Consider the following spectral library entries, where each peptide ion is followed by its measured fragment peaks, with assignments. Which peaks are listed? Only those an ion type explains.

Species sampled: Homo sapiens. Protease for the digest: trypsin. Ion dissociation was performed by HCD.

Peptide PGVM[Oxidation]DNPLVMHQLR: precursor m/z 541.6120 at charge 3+
```text
104.054 23.4% (imm. M);
110.072 40.7% (imm. H);
155.082 22.0% (b2);
175.119 36.3% (y1);
288.203 56.4% (y2);
416.262 17.4% (y3);
553.321 55.7% (y4);
630.256 100.0% (b6);
684.366 85.0% (y5);
783.431 81.9% (y6)
```
Assignment confidence: fairly confident
Lower-ranked matches: P[Oxidation]GVMDNPLVMHQLR (doubtful)

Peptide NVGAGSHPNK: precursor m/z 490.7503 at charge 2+
```text
110.072 14.9% (imm. H);
129.103 6.9% (y1-H2O);
130.087 3.3% (y1-NH3);
147.113 7.4% (y1);
186.124 100.0% (a2);
212.102 3.6% (int(PN));
214.119 25.0% (b2);
235.119 2.6% (int(HP));
254.116 2.4% (b3-NH3);
261.156 2.6% (y2);
271.141 6.3% (b3);
282.120 3.1% (int(GSH));
358.209 18.8% (y3);
384.194 6.1% (y8^2);
433.727 6.0% (y9^2);
482.239 2.5% (precursor-NH3^2);
495.270 2.9% (y4);
639.319 11.5% (y6);
710.358 8.3% (y7);
749.371 4.1% (y8-H2O);
767.380 87.5% (y8)
```
Assignment confidence: confident

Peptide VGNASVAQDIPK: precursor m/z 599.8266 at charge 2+
```text
129.103 100.0% (a2);
147.113 49.6% (y1);
244.166 94.5% (y2);
271.141 47.6% (b3);
671.375 54.8% (y6);
770.446 36.4% (y7);
857.477 77.1% (y8);
928.505 33.2% (y9)
```
Assignment confidence: confident